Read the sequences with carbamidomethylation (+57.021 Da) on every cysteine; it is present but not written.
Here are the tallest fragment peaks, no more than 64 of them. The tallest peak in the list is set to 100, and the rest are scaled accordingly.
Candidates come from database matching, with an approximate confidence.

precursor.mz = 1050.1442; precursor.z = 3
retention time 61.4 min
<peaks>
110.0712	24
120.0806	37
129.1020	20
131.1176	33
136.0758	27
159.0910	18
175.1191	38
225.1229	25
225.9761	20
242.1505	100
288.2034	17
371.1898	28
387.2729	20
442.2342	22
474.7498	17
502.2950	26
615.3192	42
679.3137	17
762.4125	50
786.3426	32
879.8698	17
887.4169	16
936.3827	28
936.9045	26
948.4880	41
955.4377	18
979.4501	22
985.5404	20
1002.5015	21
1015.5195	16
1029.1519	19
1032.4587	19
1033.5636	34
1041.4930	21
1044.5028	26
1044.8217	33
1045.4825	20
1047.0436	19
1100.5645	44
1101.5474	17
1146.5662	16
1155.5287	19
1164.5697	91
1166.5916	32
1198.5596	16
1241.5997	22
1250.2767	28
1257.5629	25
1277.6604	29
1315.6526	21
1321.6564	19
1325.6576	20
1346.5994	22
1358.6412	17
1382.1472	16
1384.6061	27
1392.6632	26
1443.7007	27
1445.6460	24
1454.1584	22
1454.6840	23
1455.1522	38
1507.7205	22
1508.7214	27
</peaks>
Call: LQEACNQHQFQADADDIDTWM[Oxidation]LDVLR 99%
Matched intensity: 46%
Cleavages seen: 14 of 25
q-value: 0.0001
Residues the ladder does not order: L1-Q2, C5-Q11, A12-A14, D18-T19, M21-L22
Peak identities:
| m/z | ion |
|---|---|
| 242.15 | b2 |
| 1164.57 | y9 |
| 762.41 | y6 |
| 948.49 | y7 |
| 175.12 | y1 |
| 120.08 | imm. F |
| 1277.66 | y10 |
| 936.38 | b16^2 |
| 371.19 | b3 |
| 1508.72 | y12 isotope |
| 1384.61 | b11 |
| 1392.66 | y11 |
| 502.30 | y4 |
| 225.12 | b2-NH3 |
| 1445.65 | y24-NH3^2 |
| 110.07 | imm. H |
| 1454.16 | y24^2 |
| 442.23 | b4 |
| 1507.72 | y12 |
| 985.54 | y8-CH4SO |
| 387.27 | y3 |
| 159.09 | imm. W |
| 474.75 | y7^2 |
| 288.20 | y2 |
| 1146.57 | y9-H2O |

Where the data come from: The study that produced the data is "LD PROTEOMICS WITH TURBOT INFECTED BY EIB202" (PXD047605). Origin (species): Scophthalmus maximus. Experimental condition: material: liver lipid droplets; time: 48 hours post-injection; treatment: PBS injection (control). Proteolytic enzyme: trypsin. Instrument = Q Exactive HF; fragmentation = HCD.